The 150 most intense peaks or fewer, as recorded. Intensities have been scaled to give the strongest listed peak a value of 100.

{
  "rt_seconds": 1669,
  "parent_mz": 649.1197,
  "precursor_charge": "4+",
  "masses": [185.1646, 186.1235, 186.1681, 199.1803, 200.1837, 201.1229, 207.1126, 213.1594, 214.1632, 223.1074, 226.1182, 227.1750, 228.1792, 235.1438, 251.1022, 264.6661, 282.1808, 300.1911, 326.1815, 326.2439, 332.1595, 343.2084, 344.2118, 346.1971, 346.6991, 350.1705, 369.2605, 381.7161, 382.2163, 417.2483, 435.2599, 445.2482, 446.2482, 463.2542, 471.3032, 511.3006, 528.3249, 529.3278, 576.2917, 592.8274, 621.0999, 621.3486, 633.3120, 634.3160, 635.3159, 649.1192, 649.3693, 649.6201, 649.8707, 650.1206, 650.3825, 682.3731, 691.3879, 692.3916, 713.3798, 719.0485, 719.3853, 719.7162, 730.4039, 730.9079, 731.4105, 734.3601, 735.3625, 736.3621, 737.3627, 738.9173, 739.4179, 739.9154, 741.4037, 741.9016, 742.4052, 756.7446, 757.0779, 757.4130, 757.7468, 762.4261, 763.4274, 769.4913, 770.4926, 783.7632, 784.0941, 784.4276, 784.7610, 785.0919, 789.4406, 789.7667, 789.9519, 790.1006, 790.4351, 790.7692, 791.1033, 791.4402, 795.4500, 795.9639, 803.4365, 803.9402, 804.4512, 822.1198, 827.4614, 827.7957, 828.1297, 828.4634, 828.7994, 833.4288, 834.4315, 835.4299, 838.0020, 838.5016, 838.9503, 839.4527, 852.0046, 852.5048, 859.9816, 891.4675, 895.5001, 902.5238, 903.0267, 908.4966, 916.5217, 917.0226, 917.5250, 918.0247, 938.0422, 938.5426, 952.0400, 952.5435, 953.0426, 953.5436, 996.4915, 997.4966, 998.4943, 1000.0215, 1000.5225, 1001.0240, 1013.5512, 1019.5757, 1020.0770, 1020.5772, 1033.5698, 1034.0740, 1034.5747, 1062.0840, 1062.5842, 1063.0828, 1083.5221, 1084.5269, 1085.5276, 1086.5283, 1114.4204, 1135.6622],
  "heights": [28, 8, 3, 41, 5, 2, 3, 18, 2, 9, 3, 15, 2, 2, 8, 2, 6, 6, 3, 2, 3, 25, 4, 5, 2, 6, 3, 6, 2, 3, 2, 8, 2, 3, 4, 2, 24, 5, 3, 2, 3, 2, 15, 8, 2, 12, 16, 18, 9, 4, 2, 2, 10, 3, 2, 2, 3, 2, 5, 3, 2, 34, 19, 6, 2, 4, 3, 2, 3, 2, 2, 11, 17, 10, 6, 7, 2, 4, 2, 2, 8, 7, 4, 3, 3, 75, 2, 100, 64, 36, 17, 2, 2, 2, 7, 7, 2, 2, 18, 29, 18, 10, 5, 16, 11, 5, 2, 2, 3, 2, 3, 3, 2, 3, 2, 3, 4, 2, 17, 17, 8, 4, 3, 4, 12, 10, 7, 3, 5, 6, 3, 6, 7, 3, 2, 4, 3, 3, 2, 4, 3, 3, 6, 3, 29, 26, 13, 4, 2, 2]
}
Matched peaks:
mz,ion
790.10,y21+++ isotope
789.77,y21+++
790.44,y21+++ 2nd isotope
199.18,a2
790.77,y21+++ 3rd isotope
827.80,y22+++ isotope
185.16,internal IV-CO
343.21,y3
528.32,y5
827.46,y22+++
213.16,internal IV
828.13,y22+++ 2nd isotope
649.62,p++++ 2nd isotope
917.02,b16++ isotope
916.52,b16++
757.08,y20+++ isotope
649.37,p++++ isotope
227.18,b2
649.12,p++++
952.04,b17++
756.74,y20+++
828.46,y22+++ 3rd isotope
952.54,b17++ isotope
757.41,y20+++ 2nd isotope
691.39,y6
649.87,p++++ 3rd isotope
917.53,b16++ 2nd isotope
186.12,internal GK
1000.52,y18++ isotope
953.04,b17++ 2nd isotope
762.43,y7
757.75,y20+++ 3rd isotope
381.72,y7++
1062.58,b19++ isotope
1000.02,y18++
529.33,y5 isotope
346.20,y6++
730.40,y13++
200.18,a2 isotope
918.02,b16++ 3rd isotope
1034.07,b18++ isotope
738.92,b13++
344.21,y3 isotope
471.30,y4
326.18,y3-NH3
953.54,b17++ 3rd isotope
186.17,internal IV-CO isotope
692.39,y6 isotope
739.42,b13++ isotope
1034.57,b18++ 2nd isotope
852.00,b15++
1062.08,b19++
719.39,y19+++ isotope
1001.02,y18++ 2nd isotope
226.12,internal PQ
369.26,internal VIR
891.47,y8
1063.08,b19++ 2nd isotope
852.50,b15++ isotope
730.91,y13++ isotope
214.16,internal IV isotope
719.05,y19+++
382.22,internal RPQ
1033.57,b18++
763.43,y7 isotope
346.70,y6++ isotope
326.24,b3
731.41,y13++ 2nd isotope
719.72,y19+++ 2nd isotope
739.92,b13++ 2nd isotope
264.67,y5++
228.18,b2 isotope
511.30,y5-NH3
Leading candidate: LIVIRPQGQEGREILEAYGKPAR
Chance of being right: 99%
Modified residues: none; Theoretical neutral mass: 2592.4500 Da; Share of listed intensity explained: 67%; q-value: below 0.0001; Source protein: Lipopolysaccharide export system protein LptA (lptA, B6EMA4); Residues: 65-87; Order not shown by the fragments: P6-E10, G11-E13, P21-R23

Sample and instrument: Sample species: Aliivibrio salmonicida LFI1238. Sample conditions: strain: LFI1238; medium: minimal medium with 1% beta-chitin as sole carbon source; time: mid-exponential phase. For digestion, trypsin was used. Fragment spectra were generated by HCD and measured on Q Exactive.